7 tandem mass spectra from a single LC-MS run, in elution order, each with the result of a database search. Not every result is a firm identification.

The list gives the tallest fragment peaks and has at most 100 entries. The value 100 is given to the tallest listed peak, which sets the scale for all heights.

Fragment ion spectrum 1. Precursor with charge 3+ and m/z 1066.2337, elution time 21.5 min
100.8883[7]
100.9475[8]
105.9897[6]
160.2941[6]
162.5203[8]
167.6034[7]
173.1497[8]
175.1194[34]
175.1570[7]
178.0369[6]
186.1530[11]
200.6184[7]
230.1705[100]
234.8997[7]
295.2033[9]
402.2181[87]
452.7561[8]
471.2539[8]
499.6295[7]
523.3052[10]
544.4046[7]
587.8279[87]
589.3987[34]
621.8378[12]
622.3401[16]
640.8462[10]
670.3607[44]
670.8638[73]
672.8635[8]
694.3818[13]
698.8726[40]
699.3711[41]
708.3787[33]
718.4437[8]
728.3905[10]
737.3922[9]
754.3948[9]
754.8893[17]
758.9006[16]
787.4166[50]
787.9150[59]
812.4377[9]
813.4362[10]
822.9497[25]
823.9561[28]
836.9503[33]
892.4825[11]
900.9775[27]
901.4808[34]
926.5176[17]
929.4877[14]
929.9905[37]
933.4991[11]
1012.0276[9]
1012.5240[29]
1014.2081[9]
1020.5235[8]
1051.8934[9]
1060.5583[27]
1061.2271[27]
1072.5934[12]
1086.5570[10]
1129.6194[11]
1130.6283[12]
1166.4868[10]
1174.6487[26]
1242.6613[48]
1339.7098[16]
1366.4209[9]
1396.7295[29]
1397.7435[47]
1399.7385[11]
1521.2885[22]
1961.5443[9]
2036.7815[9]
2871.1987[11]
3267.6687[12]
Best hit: (+229.16)-GDTGAK(+229.16)GEP(+15.99)GATGVQGPP(+15.99)GPAGEEGK(+229.16)R
Estimated probability: 0.75
Fragment matches:
y1: 175.12
whole tag: 230.17
y3²⁺: 295.20
b2: 402.22
y6²⁺: 452.76
b7²⁺: 523.31
b8²⁺: 587.83
y3: 589.40
y10²⁺: 621.84
y10²⁺+i: 622.34
y11²⁺: 670.36
b10²⁺: 672.86
y12²⁺: 698.87
b11-H2O²⁺: 699.37
b11²⁺: 708.38
y4: 718.44
y13-NH3²⁺: 754.39
b12²⁺: 758.90
b13²⁺: 787.42
b13²⁺+i: 787.92
y14²⁺: 812.44
b14²⁺: 836.95
b15²⁺: 900.98
b15²⁺+i: 901.48
b16²⁺: 929.49
y19²⁺: 1012.03
precursor-NH3³⁺: 1060.56
y8: 1072.59
y9: 1129.62
y9+i: 1130.63
b8: 1174.65
y10: 1242.66
y11: 1339.71
y12: 1396.73
b11-H2O: 1397.74

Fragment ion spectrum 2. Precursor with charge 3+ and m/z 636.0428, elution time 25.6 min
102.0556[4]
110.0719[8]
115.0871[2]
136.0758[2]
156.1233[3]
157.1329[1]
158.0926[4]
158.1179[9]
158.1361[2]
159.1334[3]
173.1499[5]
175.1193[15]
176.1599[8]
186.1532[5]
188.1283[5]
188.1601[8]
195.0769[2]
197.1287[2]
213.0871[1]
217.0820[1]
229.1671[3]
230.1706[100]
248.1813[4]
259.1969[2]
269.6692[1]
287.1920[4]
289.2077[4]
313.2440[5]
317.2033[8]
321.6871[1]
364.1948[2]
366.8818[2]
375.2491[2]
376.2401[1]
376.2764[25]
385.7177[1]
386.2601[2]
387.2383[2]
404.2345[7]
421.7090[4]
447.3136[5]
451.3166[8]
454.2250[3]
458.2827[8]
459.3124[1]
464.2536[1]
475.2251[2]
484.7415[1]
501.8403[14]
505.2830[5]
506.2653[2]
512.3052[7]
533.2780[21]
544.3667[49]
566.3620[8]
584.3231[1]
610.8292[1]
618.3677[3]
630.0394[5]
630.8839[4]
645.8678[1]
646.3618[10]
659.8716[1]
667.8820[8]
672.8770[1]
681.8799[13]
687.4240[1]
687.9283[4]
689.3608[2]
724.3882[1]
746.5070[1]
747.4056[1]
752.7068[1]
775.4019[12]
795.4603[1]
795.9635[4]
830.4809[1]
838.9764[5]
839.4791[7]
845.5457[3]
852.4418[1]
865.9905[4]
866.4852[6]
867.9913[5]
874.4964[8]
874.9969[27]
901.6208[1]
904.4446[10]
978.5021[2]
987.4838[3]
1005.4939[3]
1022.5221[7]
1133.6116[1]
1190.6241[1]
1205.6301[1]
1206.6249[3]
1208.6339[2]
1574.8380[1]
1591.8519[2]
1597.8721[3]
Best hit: (+229.16)-SSEIEETK(+229.16)PAK(+229.16)
Estimated probability: 0.99
Modified residues: a TMT 6/10/11-plex tag on the N-terminus, a TMT 6/10/11-plex tag on K8 and a TMT 6/10/11-plex tag on K11
Formula: C75[13C]12H147N16[15N]3O27
Precursor mass error: +2.0 ppm
Cleavages seen: 10 of 10
Order not fixed by the main ion series: none
Fragment matches:
immonium E: 102.06
whole tag: 230.17
a1: 289.21
b1: 317.20
a2: 376.24
y1: 376.28
b2: 404.23
y2: 447.31
y4²⁺: 451.32
y5²⁺: 501.84
a3: 505.28
b3: 533.28
y3: 544.37
y6²⁺: 566.36
a4: 618.37
precursor-H2O³⁺: 630.04
y7²⁺: 630.88
b4: 646.36
b8-H2O²⁺: 672.88
b8²⁺: 681.88
y8²⁺: 687.42
a5: 747.41
b5: 775.40
y10²⁺: 795.46
y4: 901.62
b6: 904.44
b7-H2O: 987.48
b7: 1005.49

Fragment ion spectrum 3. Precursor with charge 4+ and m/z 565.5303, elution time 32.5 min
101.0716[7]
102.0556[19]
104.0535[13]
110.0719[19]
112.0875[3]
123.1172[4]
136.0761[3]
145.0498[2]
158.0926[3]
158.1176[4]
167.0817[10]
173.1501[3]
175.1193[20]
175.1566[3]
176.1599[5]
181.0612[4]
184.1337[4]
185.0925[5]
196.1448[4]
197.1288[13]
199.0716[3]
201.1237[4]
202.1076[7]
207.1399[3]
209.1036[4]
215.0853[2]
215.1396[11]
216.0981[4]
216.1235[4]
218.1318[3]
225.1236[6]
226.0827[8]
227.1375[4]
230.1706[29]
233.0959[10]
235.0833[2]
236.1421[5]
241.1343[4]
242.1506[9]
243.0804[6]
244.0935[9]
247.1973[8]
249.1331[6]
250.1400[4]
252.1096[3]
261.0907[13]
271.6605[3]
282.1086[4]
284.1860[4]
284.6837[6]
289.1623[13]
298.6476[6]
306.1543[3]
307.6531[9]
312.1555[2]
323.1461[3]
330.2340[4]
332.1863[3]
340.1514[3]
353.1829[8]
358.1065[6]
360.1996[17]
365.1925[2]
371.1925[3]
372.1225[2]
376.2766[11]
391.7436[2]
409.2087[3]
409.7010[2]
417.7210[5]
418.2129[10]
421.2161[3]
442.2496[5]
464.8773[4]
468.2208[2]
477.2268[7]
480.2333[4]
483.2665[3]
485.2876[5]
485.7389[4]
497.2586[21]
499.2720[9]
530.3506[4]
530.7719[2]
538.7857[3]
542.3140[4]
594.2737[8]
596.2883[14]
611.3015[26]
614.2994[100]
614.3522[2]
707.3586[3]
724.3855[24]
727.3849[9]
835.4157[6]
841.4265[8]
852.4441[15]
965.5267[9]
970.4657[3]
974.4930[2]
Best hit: (+229.16)-M(+15.99)EGDLNEMEIQLNHANR
Estimated probability: 0.50
Other candidates: (+229.16)-MEGDLNEM(+15.99)EIQLNHANR - 0.40
Same sequence; the site is what is uncertain.
Fragment matches, assuming the first:
immonium Q: 101.07
immonium E: 102.06
immonium M: 104.05
immonium H: 110.07
immonium R-NH3: 112.09
y1-NH3: 158.09
y1: 175.12
whole tag: 230.17
y4²⁺: 249.13
y2: 289.16
y5²⁺: 306.15
internal NHA: 323.15
internal EIQ-H2O: 353.18
y3: 360.20
internal LNH: 365.19
internal EIQ: 371.19
y10³⁺: 409.21
y7-NH3²⁺: 418.21
b2-CH4SO: 442.25
y4-NH3: 480.23
y8²⁺: 483.27
y4: 497.26
b3-CH4SO: 499.27
y9-H2O²⁺: 538.79
y5-NH3: 594.27
y5: 611.30
b4-CH4SO: 614.30
y6-NH3: 707.36
y6: 724.39
b5-CH4SO: 727.38
y7-NH3: 835.42
b6-CH4SO: 841.43
y7: 852.44
y8: 965.53
b7-CH4SO: 970.47

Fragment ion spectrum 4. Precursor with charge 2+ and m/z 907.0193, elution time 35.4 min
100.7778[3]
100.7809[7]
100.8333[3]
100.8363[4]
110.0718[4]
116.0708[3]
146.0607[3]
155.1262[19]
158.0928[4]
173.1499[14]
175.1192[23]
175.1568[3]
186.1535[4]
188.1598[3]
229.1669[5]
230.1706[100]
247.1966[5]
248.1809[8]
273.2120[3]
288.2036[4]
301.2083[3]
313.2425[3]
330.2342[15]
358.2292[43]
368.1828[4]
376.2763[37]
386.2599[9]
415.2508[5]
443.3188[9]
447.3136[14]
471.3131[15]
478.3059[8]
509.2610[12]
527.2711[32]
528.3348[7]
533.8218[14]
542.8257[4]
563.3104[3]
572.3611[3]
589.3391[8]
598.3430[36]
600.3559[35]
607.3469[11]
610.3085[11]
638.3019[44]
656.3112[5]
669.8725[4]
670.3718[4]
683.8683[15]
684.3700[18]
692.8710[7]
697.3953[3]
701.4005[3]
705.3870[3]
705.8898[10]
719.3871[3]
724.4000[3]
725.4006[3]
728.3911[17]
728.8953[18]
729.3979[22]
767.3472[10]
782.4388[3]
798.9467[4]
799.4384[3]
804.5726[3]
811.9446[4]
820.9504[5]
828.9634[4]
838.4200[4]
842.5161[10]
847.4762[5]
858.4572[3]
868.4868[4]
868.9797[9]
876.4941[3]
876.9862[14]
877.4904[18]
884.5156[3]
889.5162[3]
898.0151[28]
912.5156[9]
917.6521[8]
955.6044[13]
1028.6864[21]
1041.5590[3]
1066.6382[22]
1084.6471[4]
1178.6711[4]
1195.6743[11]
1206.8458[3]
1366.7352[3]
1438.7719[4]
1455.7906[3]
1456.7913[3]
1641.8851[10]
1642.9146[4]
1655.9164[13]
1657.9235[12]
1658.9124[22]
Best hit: unknown

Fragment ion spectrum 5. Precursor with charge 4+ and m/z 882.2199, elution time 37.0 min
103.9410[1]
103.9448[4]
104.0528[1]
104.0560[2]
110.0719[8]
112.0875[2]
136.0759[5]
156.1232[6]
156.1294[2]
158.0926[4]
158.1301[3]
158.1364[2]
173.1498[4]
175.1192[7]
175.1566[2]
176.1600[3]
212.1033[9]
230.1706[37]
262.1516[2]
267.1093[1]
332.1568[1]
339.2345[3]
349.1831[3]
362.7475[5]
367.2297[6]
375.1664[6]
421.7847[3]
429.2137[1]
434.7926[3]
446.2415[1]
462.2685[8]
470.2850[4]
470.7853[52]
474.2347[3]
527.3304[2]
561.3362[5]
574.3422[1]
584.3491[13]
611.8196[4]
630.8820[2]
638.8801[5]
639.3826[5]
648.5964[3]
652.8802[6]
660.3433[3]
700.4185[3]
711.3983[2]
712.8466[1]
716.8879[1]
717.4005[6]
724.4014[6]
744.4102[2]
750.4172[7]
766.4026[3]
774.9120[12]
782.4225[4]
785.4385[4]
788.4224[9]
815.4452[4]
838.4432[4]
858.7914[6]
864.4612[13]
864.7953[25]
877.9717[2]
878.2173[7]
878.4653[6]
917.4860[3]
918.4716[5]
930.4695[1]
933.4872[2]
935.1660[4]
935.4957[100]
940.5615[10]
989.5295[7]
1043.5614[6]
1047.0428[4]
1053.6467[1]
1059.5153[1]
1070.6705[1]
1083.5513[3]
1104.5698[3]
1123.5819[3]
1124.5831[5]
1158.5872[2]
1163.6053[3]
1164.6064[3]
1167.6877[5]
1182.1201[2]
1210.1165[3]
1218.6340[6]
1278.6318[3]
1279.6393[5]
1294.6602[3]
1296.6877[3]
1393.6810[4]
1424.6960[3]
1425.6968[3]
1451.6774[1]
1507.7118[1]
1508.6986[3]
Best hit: (+229.16)-HK(+229.16)TDLNHEN(+0.98)LK(+229.16)GGDDLDPNYVLSSR
Estimated probability: 0.99
Modified residues: a TMT 6/10/11-plex tag on the N-terminus, a TMT 6/10/11-plex tag on K2, deamidation on N9 and a TMT 6/10/11-plex tag on K11
Formula: C144[13C]12H248N39[15N]3O50
Precursor mass error: +1.0 ppm
Cleavages seen: 19 of 24
Order not fixed by the main ion series: T3-D4, L10-K11, G12-D14, L16-D17
Fragment matches:
immonium H: 110.07
immonium R-NH3: 112.09
immonium Y: 136.08
y1-NH3: 158.09
y1: 175.12
internal PN: 212.10
whole tag: 230.17
y2: 262.15
internal HE: 267.11
y3-NH3: 332.16
a1: 339.23
y3: 349.18
b2²⁺: 362.75
b1: 367.23
internal PNY: 375.17
y4: 462.27
b4²⁺: 470.79
internal PNYV: 474.23
b5²⁺: 527.33
y5: 561.34
internal K(+229.16)TD: 574.34
b6²⁺: 584.35
b7²⁺: 652.88
b8²⁺: 717.40
y6: 724.40
b9-NH3²⁺: 766.40
b9²⁺: 774.91
b15³⁺: 788.42
y7: 838.44
b17³⁺: 864.46
b17³⁺+i: 864.80
precursor-NH3⁴⁺: 877.97
y8-H2O: 917.49
y8-NH3: 918.47
y8: 935.50
b4: 940.56
y16²⁺: 989.53
y17²⁺: 1047.04
b5: 1053.65
y10: 1163.61
y10+i: 1164.61
b6: 1167.69
y11: 1278.63
y14: 1507.71

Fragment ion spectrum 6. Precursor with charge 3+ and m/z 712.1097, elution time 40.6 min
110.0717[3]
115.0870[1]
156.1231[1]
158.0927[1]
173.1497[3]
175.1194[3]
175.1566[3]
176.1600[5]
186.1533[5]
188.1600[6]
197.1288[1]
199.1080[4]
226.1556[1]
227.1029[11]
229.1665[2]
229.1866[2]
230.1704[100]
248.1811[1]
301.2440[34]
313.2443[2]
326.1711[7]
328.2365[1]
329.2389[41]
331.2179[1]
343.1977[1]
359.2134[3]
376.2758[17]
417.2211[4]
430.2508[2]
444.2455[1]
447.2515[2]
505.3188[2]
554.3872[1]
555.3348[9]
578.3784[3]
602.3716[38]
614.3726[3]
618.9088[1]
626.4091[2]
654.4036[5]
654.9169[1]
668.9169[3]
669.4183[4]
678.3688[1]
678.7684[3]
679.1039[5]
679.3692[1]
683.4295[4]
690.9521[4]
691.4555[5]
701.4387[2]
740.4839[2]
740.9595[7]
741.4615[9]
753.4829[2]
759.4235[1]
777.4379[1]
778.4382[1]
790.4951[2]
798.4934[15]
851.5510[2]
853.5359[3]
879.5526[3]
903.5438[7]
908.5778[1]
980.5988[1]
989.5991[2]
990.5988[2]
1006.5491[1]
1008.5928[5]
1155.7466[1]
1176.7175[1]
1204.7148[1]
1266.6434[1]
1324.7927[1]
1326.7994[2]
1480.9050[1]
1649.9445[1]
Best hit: (+229.16)-VPEVPK(+100.02)K(+229.16)PVPEK(+229.16)
Estimated probability: 0.85
Modified residues: a TMT 6/10/11-plex tag on the N-terminus, succinylation on K6, a TMT 6/10/11-plex tag on K7 and a TMT 6/10/11-plex tag on K12
Formula: C91[13C]12H171N18[15N]3O26
Precursor mass error: +2.6 ppm
Cleavages seen: 9 of 11
Order not fixed by the main ion series: P2-E3, P5-K6
Fragment matches:
internal VP: 197.13
internal PE-CO: 199.11
internal PE: 227.10
whole tag: 230.17
a1: 301.24
internal PK(+100.02): 326.17
b1: 329.24
y1: 376.28
y2: 505.32
internal K(+229.16)PV: 554.39
b3: 555.33
y6²⁺: 578.38
y3: 602.37
a4: 626.41
b4: 654.40
b7²⁺: 668.92
b7²⁺+i: 669.42
y4-H2O: 683.43
y4: 701.44
y8²⁺: 740.96
y8²⁺+i: 741.46
y9²⁺: 790.50
y5: 798.49
internal PK(+100.02)K(+229.16)PV: 879.55
y11²⁺: 903.54
internal PEVPK(+100.02)K(+229.16): 1008.59
y6: 1155.75
y8: 1480.91

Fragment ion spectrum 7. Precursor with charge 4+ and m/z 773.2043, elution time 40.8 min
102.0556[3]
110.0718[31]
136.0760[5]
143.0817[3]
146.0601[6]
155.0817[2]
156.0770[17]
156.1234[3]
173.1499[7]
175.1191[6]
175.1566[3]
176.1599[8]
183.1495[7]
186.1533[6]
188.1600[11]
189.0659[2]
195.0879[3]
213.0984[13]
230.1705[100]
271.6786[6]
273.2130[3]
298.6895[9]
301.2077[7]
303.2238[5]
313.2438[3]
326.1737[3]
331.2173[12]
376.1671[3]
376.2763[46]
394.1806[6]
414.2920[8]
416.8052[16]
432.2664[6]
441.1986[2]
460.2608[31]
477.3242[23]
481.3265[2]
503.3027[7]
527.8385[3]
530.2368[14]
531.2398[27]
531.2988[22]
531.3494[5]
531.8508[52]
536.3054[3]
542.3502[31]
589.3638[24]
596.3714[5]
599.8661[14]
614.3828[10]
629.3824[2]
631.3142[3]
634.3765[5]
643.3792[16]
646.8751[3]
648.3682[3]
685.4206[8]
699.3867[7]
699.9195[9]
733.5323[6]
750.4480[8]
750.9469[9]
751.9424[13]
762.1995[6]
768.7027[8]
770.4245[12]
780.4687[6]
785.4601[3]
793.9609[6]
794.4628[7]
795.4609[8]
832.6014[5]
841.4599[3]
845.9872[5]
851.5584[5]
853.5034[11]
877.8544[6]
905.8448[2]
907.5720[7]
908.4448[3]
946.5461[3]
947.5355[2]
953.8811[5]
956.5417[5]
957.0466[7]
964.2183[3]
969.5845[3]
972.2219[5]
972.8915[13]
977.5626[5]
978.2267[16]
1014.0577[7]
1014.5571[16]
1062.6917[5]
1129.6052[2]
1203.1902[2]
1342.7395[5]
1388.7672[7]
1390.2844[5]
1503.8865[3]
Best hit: (+229.16)-TEAPAAAK(+229.16)SLTSPLDDTEVK(+229.16)K(+229.16) as its M+1 isotope
Estimated probability: 0.99
Modified residues: a TMT 6/10/11-plex tag on the N-terminus, a TMT 6/10/11-plex tag on K8, a TMT 6/10/11-plex tag on K20 and a TMT 6/10/11-plex tag on K21
Formula: C125[13C]16H238N28[15N]4O43
Cleavages seen: 18 of 20
Order not fixed by the main ion series: P4-A5, P13-L14
Fragment matches:
immonium E: 102.06
internal AA: 143.08
whole tag: 230.17
a1: 303.22
internal PLD: 326.17
b1: 331.22
y1: 376.28
y3²⁺: 416.81
a2: 432.27
internal PLDD: 441.20
b2: 460.26
y4²⁺: 481.33
a3: 503.30
b3: 531.30
y5²⁺: 531.85
y6²⁺: 589.36
b8²⁺: 599.87
b9-H2O²⁺: 634.38
b9²⁺: 643.38
y7²⁺: 646.88
b5: 699.39
b10²⁺: 699.92
y2: 733.53
b11²⁺: 750.45
b11²⁺+i: 750.95
y9²⁺: 751.94
precursor-NH3⁴⁺: 768.70
b6: 770.42
b12²⁺: 793.96
b12²⁺+i: 794.46
y10²⁺: 795.46
y3: 832.60
b7: 841.46
y11²⁺: 845.99
y18³⁺: 853.50
b15-H2O²⁺: 947.54
b15²⁺: 956.54
b15²⁺+i: 957.05
b16²⁺: 1014.06
b16²⁺+i: 1014.56
y5: 1062.69

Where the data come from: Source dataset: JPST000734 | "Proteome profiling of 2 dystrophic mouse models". Origin (species): Mus musculus. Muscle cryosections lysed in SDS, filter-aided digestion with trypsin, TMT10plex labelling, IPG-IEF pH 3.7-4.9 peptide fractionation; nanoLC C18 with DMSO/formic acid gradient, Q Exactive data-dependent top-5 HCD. Conditions of this sample: strain: C57BL/6 background; material: tibialis anterior muscle; health: mixed: healthy and Duchenne muscular dystrophy models; time: 16 weeks of age; multiplexed genotypes: wild type, mdx, mdx52 (3 mice each); fraction: IEF fraction 72. Peptides were produced with trypsin as the protease. Instrument used: Q Exactive. Fragmentation used: HCD.